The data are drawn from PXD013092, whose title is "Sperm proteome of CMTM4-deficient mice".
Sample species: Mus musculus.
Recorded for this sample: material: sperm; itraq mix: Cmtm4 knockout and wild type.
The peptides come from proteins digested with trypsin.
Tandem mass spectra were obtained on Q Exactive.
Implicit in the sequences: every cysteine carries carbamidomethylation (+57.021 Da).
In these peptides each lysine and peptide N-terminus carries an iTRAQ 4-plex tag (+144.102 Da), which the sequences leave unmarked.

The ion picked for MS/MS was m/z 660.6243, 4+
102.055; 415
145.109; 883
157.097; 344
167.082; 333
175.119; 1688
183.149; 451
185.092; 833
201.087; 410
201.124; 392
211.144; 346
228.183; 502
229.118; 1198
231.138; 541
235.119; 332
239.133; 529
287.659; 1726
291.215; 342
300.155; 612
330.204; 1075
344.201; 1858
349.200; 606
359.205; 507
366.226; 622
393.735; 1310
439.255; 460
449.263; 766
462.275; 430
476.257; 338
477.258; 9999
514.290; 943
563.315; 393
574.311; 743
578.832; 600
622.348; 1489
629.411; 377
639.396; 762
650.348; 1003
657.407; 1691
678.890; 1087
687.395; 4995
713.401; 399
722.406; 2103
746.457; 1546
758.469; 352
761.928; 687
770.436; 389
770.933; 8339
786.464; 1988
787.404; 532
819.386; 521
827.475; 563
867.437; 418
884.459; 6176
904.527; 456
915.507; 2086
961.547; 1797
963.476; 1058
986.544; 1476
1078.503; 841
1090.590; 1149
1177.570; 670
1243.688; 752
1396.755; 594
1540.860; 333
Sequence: GFQPLVEALPSISKPHSTSTVR
ID confidence: 99%
Monoisotopic mass: 2638.4686 Da | Error: -0.2 ppm | Intensity explained: 75% | Order not shown by the fragments: G1-F2, T18-V21
Ions assigned: {"477.258": "b3", "770.933": "y13^2+", "884.459": "y8", "687.395": "b5", "722.406": "y12^2+", "915.507": "b7", "786.464": "b6", "657.407": "int PSISK", "175.119": "y1", "622.348": "y10^2+", "986.544": "b8", "229.118": "int VE", "678.890": "y11^2+", "650.348": "y6", "514.290": "y13^3+", "145.109": "whole tag", "185.092": "int PS", "449.263": "a3", "1243.688": "y10", "574.311": "b4", "761.928": "y13-H2O^2+", "300.155": "int VEA", "349.200": "b2", "578.832": "y9^2+", "827.475": "y14^2+", "787.404": "y7", "439.255": "int PLVE", "183.149": "int PL-CO", "867.437": "y8-NH3", "102.055": "imm E", "201.087": "int EA", "713.401": "y12-H2O^2+", "563.315": "y5", "201.124": "int SI", "758.469": "a6", "211.144": "int PL", "157.097": "int PS-CO", "167.082": "int PS-H2O", "1540.860": "y13", "235.119": "int PH"}